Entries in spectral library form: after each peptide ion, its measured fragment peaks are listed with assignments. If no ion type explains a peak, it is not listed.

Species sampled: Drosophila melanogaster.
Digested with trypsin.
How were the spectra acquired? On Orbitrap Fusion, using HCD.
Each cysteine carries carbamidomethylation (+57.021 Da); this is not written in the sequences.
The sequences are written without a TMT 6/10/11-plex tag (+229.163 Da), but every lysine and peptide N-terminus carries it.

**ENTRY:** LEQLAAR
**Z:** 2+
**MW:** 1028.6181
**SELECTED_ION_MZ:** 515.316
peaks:
112.087:138 "immonium R-NH3"
115.086:121 "int. AA-CO"
143.081:45 "int. AA"
157.108:34 "y1-H2O"
157.133:34 "int. LA-CO"
158.092:305 "y1-NH3"
175.119:858 "y1"
185.128:51 "int. LA"
214.154:27 "int. QL-CO"
229.129:186 "y2-NH3"
230.170:854 "cleaved tag"
240.097:68 "int. EQ-H2O"
242.150:42 "int. QL"
246.156:77 "y2"
258.108:121 "int. EQ"
300.166:105 "y3-NH3"
313.186:30 "int. QLA"
315.259:139 "a1"
317.193:85 "y3"
343.254:184 "b1"
353.181:68 "int. EQL-H2O"
371.192:86 "int. EQL"
413.250:41 "y4-NH3"
430.277:83 "y4"
442.229:46 "int. EQLA"
444.302:64 "a2"
472.296:394 "b2"
506.310:34 "prec-H2O^2"
541.308:52 "y5-NH3"
558.335:248 "y5"
572.360:138 "a3"
600.355:1000 "b3"
669.365:36 "y6-H2O"
685.444:149 "a4"
687.377:248 "y6"
696.412:26 "b4-NH3"
713.438:534 "b4"
756.481:47 "a5"
767.450:28 "b5-NH3"
784.476:375 "b5"
855.515:42 "b6"
$$$$
Assignment confidence: secure, 99%

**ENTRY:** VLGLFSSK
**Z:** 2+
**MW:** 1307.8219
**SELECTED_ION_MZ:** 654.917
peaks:
120.081:286 "immonium F"
230.170:1000 "cleaved tag"
301.244:198 "a1"
329.239:303 "b1"
376.275:189 "y1"
442.322:150 "b2"
463.307:182 "y2"
499.344:201 "b3"
550.339:172 "y3"
612.428:132 "b4"
697.408:131 "y4"
867.512:227 "y6"
980.598:269 "y7"
$$$$
Assignment confidence: secure, 99%

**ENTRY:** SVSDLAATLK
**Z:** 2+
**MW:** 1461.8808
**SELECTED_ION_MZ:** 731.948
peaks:
230.170:828 "cleaved tag"
289.207:108 "a1"
316.150:21 "int. SDL"
317.202:410 "b1"
376.275:429 "y1"
387.187:22 "int. SDLA"
388.275:163 "a2"
398.259:33 "b2-H2O"
416.270:220 "b2"
489.359:215 "y2"
503.301:105 "b3"
590.407:290 "y3"
600.318:36 "b4-H2O"
618.329:1000 "b4"
643.433:24 "y4-H2O"
661.444:295 "y4"
722.941:107 "prec-H2O^2"
774.455:48 "a6"
784.439:58 "b6-H2O"
802.450:486 "b6"
845.492:33 "a7"
845.564:306 "y6"
873.487:326 "b7"
946.537:27 "a8"
956.523:147 "b8-H2O"
960.591:85 "y7"
974.534:207 "b8"
1047.624:188 "y8"
1069.608:96 "b9-H2O"
1087.617:60 "b9"
1146.696:76 "y9"
$$$$
Assignment confidence: secure, 99%

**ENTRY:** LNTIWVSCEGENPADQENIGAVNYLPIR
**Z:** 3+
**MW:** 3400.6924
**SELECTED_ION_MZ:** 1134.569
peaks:
141.102:98 "int. PA-CO"
159.091:191 "immonium W"
169.097:114 "int. PA"
175.119:501 "y1"
183.149:121 "int. LP-CO"
211.144:65 "int. LP"
212.103:79 "int. NP"
230.169:297 "cleaved tag"
244.093:113 "int. EN"
248.070:90 "int. SC"
284.124:215 "int. PAD"
290.080:99 "int. CE"
343.253:80 "b1"
368.229:216 "y3-NH3"
372.151:73 "int. QEN"
385.255:760 "y3"
412.183:113 "int. ENPA"
457.297:101 "b2"
498.340:235 "y4"
530.351:75 "a3"
541.225:168 "int. PADQE"
558.345:612 "b3"
643.434:227 "a4"
653.420:64 "b4-H2O"
655.268:137 "int. PADQEN"
661.402:92 "y5"
671.429:1000 "b4"
775.447:330 "y6"
829.514:135 "a5"
857.507:830 "b5"
874.515:164 "y7"
928.580:74 "a6"
945.551:193 "y8"
956.577:602 "b6"
1002.572:846 "y9"
1025.597:88 "b7-H2O"
1043.605:244 "b7"
1115.657:204 "y10"
1229.700:232 "y11"
1332.677:83 "b9"
1333.679:90 "b9 13C"
1358.742:190 "y12"
1469.772:98 "y13-NH3"
1486.800:131 "y13"
1518.744:102 "b11"
1601.831:176 "y14"
1632.786:202 "b12"
1769.914:158 "y16"
$$$$
Assignment confidence: secure, 99%